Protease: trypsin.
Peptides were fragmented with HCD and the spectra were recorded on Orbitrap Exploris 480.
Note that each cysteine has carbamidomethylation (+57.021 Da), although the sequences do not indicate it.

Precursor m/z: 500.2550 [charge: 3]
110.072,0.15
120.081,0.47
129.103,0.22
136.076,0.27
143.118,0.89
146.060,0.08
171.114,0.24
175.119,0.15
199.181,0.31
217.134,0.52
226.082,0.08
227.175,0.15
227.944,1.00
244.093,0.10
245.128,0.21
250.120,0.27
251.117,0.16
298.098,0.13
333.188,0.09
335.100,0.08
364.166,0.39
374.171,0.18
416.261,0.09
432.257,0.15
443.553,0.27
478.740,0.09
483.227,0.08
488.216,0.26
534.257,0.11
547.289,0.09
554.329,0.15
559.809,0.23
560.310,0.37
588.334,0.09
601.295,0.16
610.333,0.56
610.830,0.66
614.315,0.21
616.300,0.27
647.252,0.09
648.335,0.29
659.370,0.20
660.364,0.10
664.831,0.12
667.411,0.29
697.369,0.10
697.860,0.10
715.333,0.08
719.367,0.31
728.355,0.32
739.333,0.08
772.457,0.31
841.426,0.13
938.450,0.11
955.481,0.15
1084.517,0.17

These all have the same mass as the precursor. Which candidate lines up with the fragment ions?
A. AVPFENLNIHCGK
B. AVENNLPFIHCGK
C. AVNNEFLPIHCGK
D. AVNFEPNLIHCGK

The answer is A. Matches among the b and y ions: 10 for A, 5 for B, 5 for C and 6 for D.

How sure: firm
Identified fragments:
| m/z | ion |
|---|---|
| 110.07 | Imm-H |
| 120.08 | Imm-F |
| 129.10 | y1-18 |
| 143.12 | a2 |
| 171.11 | b2 |
| 251.12 | y4^2 |
| 364.17 | y3 |
| 374.17 | int. PFE |
| 443.55 | y11^3 |
| 488.22 | int. PFEN |
| 534.26 | y9-17^2 |
| 614.32 | y5 |
| 616.30 | y10^2 |
| 664.83 | y11^2 |
| 728.36 | y6 |
| 841.43 | y7 |
| 938.45 | y8-17 |
| 955.48 | y8 |
| 1084.52 | y9 |